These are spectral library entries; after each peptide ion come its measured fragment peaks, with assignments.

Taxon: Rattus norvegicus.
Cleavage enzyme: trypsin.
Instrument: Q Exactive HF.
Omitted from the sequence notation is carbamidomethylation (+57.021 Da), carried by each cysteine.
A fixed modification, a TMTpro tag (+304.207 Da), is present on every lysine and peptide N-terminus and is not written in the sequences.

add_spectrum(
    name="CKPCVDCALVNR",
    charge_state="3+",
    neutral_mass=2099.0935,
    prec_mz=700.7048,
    data={
    110.071: 6,
    175.119: (9, "y(1)"),
    230.170: 9,
    232.177: 3,
    233.180: 7,
    272.135: (3, "y(2)-NH3"),
    305.215: (9, "whole tag"),
    323.225: 10,
    348.257: 3,
    388.289: 5,
    451.320: 8,
    465.245: (5, "b(1)"),
    572.351: (2, "y(5)"),
    637.385: 5,
    681.413: 2,
    708.421: 5,
    732.383: (31, "y(6)"),
    737.411: 4,
    740.422: 6,
    822.466: 3,
    847.408: (7, "y(7)"),
    851.495: 3,
    869.553: (4, "a(2)"),
    897.548: (9, "b(2)"),
    934.969: 3,
    946.477: (4, "y(8)"),
    1092.639: 3,
    1106.508: (3, "y(9)"),
    1154.629: (3, "b(4)"),
    1176.692: 12,
    1180.704: 17,
    1203.561: (36, "y(10)"),
    1207.585: 5,
    1211.601: 5,
    1239.719: 2,
    1240.699: 10,
    1243.709: 15,
    1253.698: (2, "b(5)"),
    1304.776: 2,
    1336.827: 41,
    1368.726: (8, "b(6)"),
    1399.851: 22,
    1401.829: 21,
    1528.756: (7, "b(7)"),
    1599.793: (14, "b(8)"),
    1635.866: (6, "y(11)"),
    1712.880: (7, "b(9)"),
    1714.814: 5,
    1761.802: 6,
    1768.831: 7,
    1778.824: 34,
    1786.850: 32,
    1795.892: 6,
    1806.821: 3,
    1814.849: 5,
    1852.957: 3,
    1870.932: 6,
    1921.935: 8,
    1925.949: 10,
    1938.960: 63,
    1942.973: 100,
    1968.962: 8,
    2083.071: 3,
    2100.098: (74, "parent")
}
)
Probability: 0.99

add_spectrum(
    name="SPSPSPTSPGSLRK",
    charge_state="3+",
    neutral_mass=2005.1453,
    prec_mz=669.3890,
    data={
    157.097: 1,
    185.092: 2,
    230.170: 3,
    232.177: 2,
    305.214: (4, "whole tag"),
    323.225: 2,
    364.252: (2, "a(1)"),
    388.288: 1,
    392.246: (13, "b(1)"),
    451.320: (2, "y(1)"),
    558.320: (1, "b(3)-H2O"),
    576.331: (6, "b(3)"),
    732.420: (1, "a(5)"),
    742.405: (1, "b(5)-H2O"),
    760.416: (6, "b(5)"),
    803.485: 1,
    944.584: (5, "y(6)-NH3"),
    961.611: (7, "y(6)"),
    1031.618: (1, "y(7)-NH3"),
    1045.548: (1, "b(8)"),
    1048.643: (3, "y(7)"),
    1088.618: 2,
    1149.691: (1, "y(8)"),
    1182.612: 1,
    1229.720: (2, "y(9)-NH3"),
    1246.744: (13, "y(9)"),
    1270.697: 2,
    1272.704: 4,
    1333.776: (3, "y(10)"),
    1397.712: 1,
    1412.808: (1, "y(11)-H2O"),
    1415.722: 2,
    1430.829: (19, "y(11)"),
    1438.764: 1,
    1455.784: 15,
    1484.779: 1,
    1517.861: (5, "y(12)"),
    1542.818: 2,
    1555.841: (1, "b(13)"),
    1573.849: 5,
    1596.897: (3, "y(13)-H2O"),
    1614.913: (29, "y(13)"),
    1618.864: 2,
    1668.865: 2,
    1672.876: 3,
    1685.887: 12,
    1689.901: 15,
    1701.944: 4,
    1714.886: 2,
    1717.896: 3,
    1775.987: 5,
    1802.996: 2,
    1817.009: 4,
    1829.001: 12,
    1847.022: 100,
    1875.017: 5,
    1962.127: 1,
    1976.140: 2,
    1988.143: 2,
    2006.153: (74, "parent")
}
)
Probability: 0.99

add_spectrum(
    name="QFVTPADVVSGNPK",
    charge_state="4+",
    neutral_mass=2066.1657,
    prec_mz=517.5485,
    data={
    115.087: 1,
    120.081: (28, "imm F"),
    141.102: (4, "int(PA-CO)"),
    145.061: (2, "int(SG)"),
    169.097: (4, "int(PA)"),
    187.108: (4, "int(VS)"),
    199.108: (1, "int(TP)"),
    201.123: (4, "int(VT)"),
    214.082: 1,
    215.103: (2, "int(DV)"),
    219.149: 2,
    230.096: 1,
    230.170: 3,
    233.180: 2,
    258.095: 7,
    270.146: (1, "int(TPA)"),
    274.189: 2,
    284.124: (33, "int(PAD)"),
    305.215: (7, "whole tag"),
    314.685: 8,
    322.241: 3,
    355.198: 12,
    357.159: 2,
    383.193: (17, "int(PADV)"),
    385.172: (7, "int(TPAD)"),
    388.288: 4,
    390.304: 2,
    405.278: (4, "a(1)"),
    410.167: 2,
    418.298: 10,
    432.270: 2,
    433.273: (44, "b(1)"),
    451.320: (30, "y(1)"),
    454.266: 3,
    456.245: 2,
    466.229: 2,
    482.261: (4, "int(PADVV)"),
    484.240: 3,
    509.236: 2,
    547.371: 3,
    548.373: (100, "y(2)"),
    552.347: (10, "a(2)"),
    564.404: 5,
    575.347: 3,
    579.338: 3,
    580.342: (58, "b(2)"),
    651.415: (6, "a(3)"),
    662.418: (2, "y(3)"),
    677.488: 4,
    679.410: (28, "b(3)"),
    719.438: (5, "y(4)"),
    736.427: 3,
    762.448: (4, "b(4)-H2O"),
    776.556: 2,
    780.457: (38, "b(4)"),
    806.469: (13, "y(5)"),
    905.538: (6, "y(6)"),
    1045.564: (10, "b(7)-H2O"),
    1063.574: (9, "b(7)"),
    1144.636: (2, "b(8)-H2O"),
    1162.641: (2, "b(8)"),
    1391.761: 3,
    1394.773: 2,
    1550.897: 4
}
)
Probability: 0.99

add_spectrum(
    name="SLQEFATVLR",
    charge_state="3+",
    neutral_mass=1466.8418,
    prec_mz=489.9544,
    data={
    120.081: (100, "imm F"),
    136.076: 29,
    156.113: 3,
    158.092: (4, "y(1)-NH3"),
    173.092: (3, "int(AT)"),
    173.128: (5, "int(TV-CO)"),
    175.119: (25, "y(1)"),
    191.118: (5, "int(FA-CO)"),
    196.135: 4,
    201.123: (4, "int(TV)"),
    219.113: (3, "int(FA)"),
    230.171: 3,
    231.113: 4,
    241.082: 9,
    249.123: 4,
    254.150: 6,
    258.108: (4, "int(QE)"),
    277.115: 2,
    288.203: (12, "y(2)"),
    292.129: 2,
    302.150: (4, "int(FAT-H2O)"),
    305.215: (8, "whole tag"),
    320.161: (3, "int(FAT)"),
    342.145: 2,
    348.257: 3,
    364.252: (5, "a(1)"),
    370.245: (3, "y(3)-NH3"),
    374.237: 16,
    387.271: (14, "y(3)"),
    392.247: (75, "b(1)"),
    404.283: 6,
    413.182: 2,
    431.193: 3,
    444.293: 3,
    451.320: 6,
    461.304: 19,
    477.336: (14, "a(2)"),
    487.320: (9, "b(2)-H2O"),
    488.320: (55, "y(4)"),
    505.331: (70, "b(2)"),
    522.357: 24,
    538.352: 2,
    541.346: (23, "y(5)-H2O"),
    546.393: 3,
    559.356: (71, "y(5)"),
    574.388: 10,
    605.394: (7, "a(3)"),
    633.389: (52, "b(3)"),
    660.437: 3,
    688.432: 19,
    689.417: 2,
    706.425: (53, "y(6)"),
    717.410: 4,
    734.437: (9, "a(4)"),
    745.406: (11, "b(4)-NH3"),
    762.432: (59, "b(4)"),
    817.457: (10, "y(7)-H2O"),
    834.399: 3,
    835.467: (41, "y(7)"),
    892.475: (2, "b(5)-NH3"),
    928.489: 5,
    945.515: (3, "y(8)-H2O"),
    946.500: (5, "y(8)-NH3"),
    963.525: (2, "y(8)")
}
)
Probability: 0.99

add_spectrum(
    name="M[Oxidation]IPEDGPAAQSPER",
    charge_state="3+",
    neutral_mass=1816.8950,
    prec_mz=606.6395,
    data={
    110.071: 24,
    141.102: (9, "int(PA-CO)"),
    155.081: (6, "int(GP)"),
    169.097: (7, "int(PA)"),
    175.119: (19, "y(1)"),
    180.632: 4,
    199.108: (11, "int(PE-CO)"),
    226.119: (5, "int(GPA)"),
    226.629: 6,
    227.103: (14, "int(PE)"),
    230.170: 6,
    233.180: 4,
    286.151: (10, "y(2)-H2O"),
    305.214: (15, "whole tag"),
    323.225: 21,
    342.130: (17, "int(PED)"),
    348.257: 4,
    360.258: 6,
    376.252: 10,
    381.141: 5,
    384.188: (13, "y(3)-NH3"),
    388.252: 21,
    399.151: (11, "int(PEDG)"),
    401.214: (14, "y(3)"),
    432.188: 4,
    450.198: 6,
    451.320: 6,
    452.250: (80, "b(1)"),
    471.220: (5, "y(4)-NH3"),
    473.341: 7,
    475.320: 11,
    478.193: 5,
    488.246: (30, "y(4)"),
    501.336: (20, "b(2)-CH4SO"),
    537.339: (25, "a(2)"),
    558.358: 5,
    565.334: (100, "b(2)"),
    576.368: 8,
    599.277: (7, "y(5)-NH3"),
    616.268: 9,
    616.305: (33, "y(5)"),
    687.342: (56, "y(6)"),
    705.411: 8,
    727.433: (6, "b(4)-CH4SO"),
    729.353: 9,
    758.379: (41, "y(7)"),
    791.429: (9, "b(4)"),
    842.458: (9, "b(5)-CH4SO"),
    855.432: (54, "y(8)"),
    858.395: 7,
    890.491: 6,
    899.479: (6, "b(6)-CH4SO"),
    906.456: (9, "b(5)"),
    912.453: (45, "y(9)"),
    945.467: (8, "b(6)-H2O"),
    963.478: (27, "b(6)"),
    986.455: 8,
    1009.464: (6, "y(10)-H2O"),
    1027.480: (25, "y(10)"),
    1138.513: (11, "y(11)-H2O"),
    1156.522: (11, "y(11)"),
    1235.563: (6, "y(12)-H2O"),
    1253.574: (9, "y(12)"),
    2067.213: 4
}
)
Probability: 0.99